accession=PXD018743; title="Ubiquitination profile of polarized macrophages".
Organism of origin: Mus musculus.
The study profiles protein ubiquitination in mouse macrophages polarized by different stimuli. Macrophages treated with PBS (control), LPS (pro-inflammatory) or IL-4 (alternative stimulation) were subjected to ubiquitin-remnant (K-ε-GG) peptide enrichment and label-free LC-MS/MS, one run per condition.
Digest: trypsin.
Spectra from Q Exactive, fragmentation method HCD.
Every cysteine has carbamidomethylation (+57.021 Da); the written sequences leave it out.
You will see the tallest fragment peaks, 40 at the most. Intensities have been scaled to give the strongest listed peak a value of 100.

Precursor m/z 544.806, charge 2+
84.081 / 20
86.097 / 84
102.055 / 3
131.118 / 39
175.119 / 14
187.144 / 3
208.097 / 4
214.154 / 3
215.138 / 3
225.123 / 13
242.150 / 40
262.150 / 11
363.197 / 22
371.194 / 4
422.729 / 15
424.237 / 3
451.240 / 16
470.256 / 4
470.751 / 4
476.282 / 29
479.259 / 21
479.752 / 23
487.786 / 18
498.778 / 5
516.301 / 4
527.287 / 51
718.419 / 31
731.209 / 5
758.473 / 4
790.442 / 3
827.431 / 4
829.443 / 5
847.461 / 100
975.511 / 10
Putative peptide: LQEK(+114.04)LTSR (0.99)
Modified residues: a diglycine remnant of ubiquitin on K4 | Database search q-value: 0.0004 | Protein: Unconventional myosin-If (Myo1f, P70248) | Protein's organism: Mus musculus | Order not fixed by the main ion series: none
Interpreted peaks: 86.097: L/I immonium, 102.055: E immonium, 175.119: y1, 187.144: int(LT-CO), 214.154: a2, 215.138: int(LT), 225.123: b2-NH3, 242.150: b2, 262.150: y2, 363.197: y3, 371.194: b3, 424.237: y6++, 476.282: y4, 479.259: y7-H2O++, 479.752: y7-NH3++, 718.419: y5, 847.461: y6, 975.511: y7